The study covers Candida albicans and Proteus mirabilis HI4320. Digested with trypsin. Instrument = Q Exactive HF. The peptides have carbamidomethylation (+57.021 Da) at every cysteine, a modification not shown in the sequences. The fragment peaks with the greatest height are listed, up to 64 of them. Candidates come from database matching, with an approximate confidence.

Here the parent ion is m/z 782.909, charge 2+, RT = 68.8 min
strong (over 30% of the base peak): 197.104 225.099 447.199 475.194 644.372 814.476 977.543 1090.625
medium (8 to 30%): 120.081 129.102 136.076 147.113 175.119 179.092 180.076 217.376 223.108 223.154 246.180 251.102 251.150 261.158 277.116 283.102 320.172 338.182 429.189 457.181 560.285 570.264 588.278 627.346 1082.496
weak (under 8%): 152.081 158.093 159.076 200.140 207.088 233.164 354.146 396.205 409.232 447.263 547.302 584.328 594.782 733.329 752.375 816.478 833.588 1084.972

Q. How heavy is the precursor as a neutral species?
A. Computed: 1563.803 Da. Method: (m/z − 1.00728) × 2.

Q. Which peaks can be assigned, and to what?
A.
  175.119 y1
  644.372 y6
  814.476 y8
  977.543 y9
  1090.625 y10
  251.102 b2
  475.194 b4
  588.278 b5
  560.285 b10^2+
  158.093 y1-17
  627.346 y6-17
  457.181 b4-18
  570.264 b5-18
  733.329 b6-18
  223.108 a2
  447.199 a4
  159.076 int TG
  197.104 int SH-28
  207.088 int SH-18
  223.154 int HL-28
  225.099 int SH
  251.150 int HL
  320.172 int SHL-18
  338.182 int SHL
  447.263 int LYGI
  136.076 Imm-Y

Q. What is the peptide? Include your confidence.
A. SYSHLYGIPTTGLR [99%]

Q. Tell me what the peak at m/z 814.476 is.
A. m/z 814.476 is y8: the last 8 residues (GIPTTGLR), charge 1+.

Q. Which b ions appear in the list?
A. b2, b4, b5 and b10.

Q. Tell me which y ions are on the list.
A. y1, y6, y8, y9 and y10.

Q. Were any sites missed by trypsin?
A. There are none.